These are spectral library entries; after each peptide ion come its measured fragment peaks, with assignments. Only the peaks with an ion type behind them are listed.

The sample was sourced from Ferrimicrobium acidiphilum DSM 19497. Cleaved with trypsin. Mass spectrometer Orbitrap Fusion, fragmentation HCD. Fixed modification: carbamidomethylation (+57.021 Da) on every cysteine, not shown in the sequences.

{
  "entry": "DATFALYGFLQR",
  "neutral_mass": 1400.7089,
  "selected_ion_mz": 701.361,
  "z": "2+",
  "peak_mz": [1215.648, 1114.607, 967.537, 896.499, 783.416, 766.388, 620.352, 619.306, 601.296, 563.331, 506.225, 488.212, 435.186, 417.176, 416.263, 320.161, 303.177, 302.150, 288.119, 286.152, 270.108, 249.123, 231.112, 221.128, 219.114, 187.071, 175.118, 159.076],
  "int": [7, 33, 82, 76, 100, 4, 64, 4, 5, 9, 12, 8, 5, 13, 7, 6, 4, 5, 15, 3, 22, 6, 3, 7, 3, 11, 8, 6],
  "ann": ["y10", "y9", "y8", "y7", "y6", "y6-NH3", "y5", "b6", "b6-H2O", "y4", "b5", "b5-H2O", "b4", "b4-H2O", "y3", "internal ATF", "y2", "internal ATF-H2O", "b3", "y2-NH3", "b3-H2O", "internal TF", "internal TF-H2O", "internal TF-CO", "internal FA", "b2", "y1", "a2"]
}
Posterior probability: 0.99

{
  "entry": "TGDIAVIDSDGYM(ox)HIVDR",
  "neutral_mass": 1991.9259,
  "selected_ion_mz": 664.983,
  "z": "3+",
  "peak_mz": [1323.573, 1208.539, 1006.482, 860.430, 803.885, 786.402, 771.887, 768.365, 736.368, 718.831, 686.833, 662.289, 639.359, 630.293, 604.774, 557.297, 503.742, 502.300, 458.225, 440.216, 389.214, 387.188, 359.193, 274.104],
  "int": [26, 14, 19, 15, 95, 14, 23, 69, 18, 100, 24, 46, 14, 12, 30, 15, 13, 11, 25, 13, 16, 15, 22, 71],
  "ann": ["y11", "y10", "y8", "y15++", "y14++", "y6", "y14-CH4SO++", "y13++", "y13-CH4SO++", "y12++", "y12-CH4SO++", "y11++", "y5", "y11-CH4SO++", "y10++", "b6", "y8++", "y4", "b5", "b5-H2O", "y3", "b4", "a4", "b3"]
}
Posterior probability: 0.99

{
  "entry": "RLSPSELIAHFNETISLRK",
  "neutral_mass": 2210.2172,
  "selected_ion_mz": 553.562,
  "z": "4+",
  "peak_mz": [798.413, 789.912, 789.408, 783.441, 771.448, 748.398, 747.890, 717.463, 714.901, 683.366, 670.357, 658.361, 622.843, 616.416, 503.332, 357.225],
  "int": [51, 64, 47, 51, 39, 77, 60, 21, 52, 40, 91, 86, 47, 60, 100, 19],
  "ann": ["b14++", "b14-H2O++ iso1", "b14-H2O++", "b7", "y13++", "b13++ iso1", "b13++", "y6", "y12++", "b12++", "b6", "y11++", "y10++", "y5", "y4", "b3"]
}
Posterior probability: 0.99